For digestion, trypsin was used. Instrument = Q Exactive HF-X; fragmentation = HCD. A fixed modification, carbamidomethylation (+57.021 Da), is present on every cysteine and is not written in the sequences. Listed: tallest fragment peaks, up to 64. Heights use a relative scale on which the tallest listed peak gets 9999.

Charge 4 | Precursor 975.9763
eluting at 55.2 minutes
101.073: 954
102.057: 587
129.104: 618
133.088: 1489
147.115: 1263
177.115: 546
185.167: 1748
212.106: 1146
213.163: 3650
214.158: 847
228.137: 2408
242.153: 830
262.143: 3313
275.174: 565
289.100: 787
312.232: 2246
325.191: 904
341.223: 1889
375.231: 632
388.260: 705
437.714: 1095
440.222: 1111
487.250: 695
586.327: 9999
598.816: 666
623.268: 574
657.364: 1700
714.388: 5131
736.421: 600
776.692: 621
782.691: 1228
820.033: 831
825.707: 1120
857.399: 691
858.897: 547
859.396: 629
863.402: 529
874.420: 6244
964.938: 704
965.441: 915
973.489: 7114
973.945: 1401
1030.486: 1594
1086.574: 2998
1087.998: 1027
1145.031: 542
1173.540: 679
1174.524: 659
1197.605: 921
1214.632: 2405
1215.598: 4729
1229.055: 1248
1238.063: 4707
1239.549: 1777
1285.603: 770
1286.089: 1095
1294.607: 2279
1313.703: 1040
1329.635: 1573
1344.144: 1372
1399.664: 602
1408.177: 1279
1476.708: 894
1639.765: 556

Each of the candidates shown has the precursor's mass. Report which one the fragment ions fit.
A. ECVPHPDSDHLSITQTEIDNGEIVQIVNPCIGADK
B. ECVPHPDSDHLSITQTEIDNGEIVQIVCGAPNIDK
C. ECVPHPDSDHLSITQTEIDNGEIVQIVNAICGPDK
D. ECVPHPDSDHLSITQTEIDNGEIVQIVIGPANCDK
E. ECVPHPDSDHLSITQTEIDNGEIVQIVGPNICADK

B fits best.

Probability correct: 0.99
Identified fragments:
101.073  imm(Q)
102.057  a1
129.104  y1-H2O
147.115  y1
212.106  PN internal
214.158  QI-CO internal
228.137  VQ internal
242.153  QI internal
262.143  y2
289.100  CGA internal
325.191  PNI internal
341.223  IVQ internal
375.231  y3
437.714  y8²⁺
440.222  PNID internal
487.250  y9²⁺
586.327  y5
598.816  y11-H2O²⁺
623.268  b5
657.364  y6
714.388  y7
782.691  b21³⁺
825.707  b22³⁺
857.399  y8-NH3
858.897  b15²⁺
859.396  b15²⁺ 13C
863.402  b23³⁺
874.420  y8
964.938  b17-H2O²⁺
965.441  b17-H2O²⁺ 13C
973.489  y9
973.945  b17²⁺
1030.486  b18²⁺
1086.574  y10
1087.998  b19²⁺
1145.031  b20²⁺
1173.540  b21²⁺
1197.605  y11-NH3
1214.632  y11
1229.055  b22-H2O²⁺
1238.063  b22²⁺
1285.603  b23-H2O²⁺
1286.089  b23-NH3²⁺
1294.607  b23²⁺
1313.703  y12
1344.144  b24²⁺
Probable co-eluting peptide: VLVYFNPDEEDEIIQK, charge 2, m/z 976.00; its peaks: b2 213.163, y2 275.174, b3 312.232, y3 388.260, y10 1215.598, y11 1329.635, y12 1476.708, y13 1639.765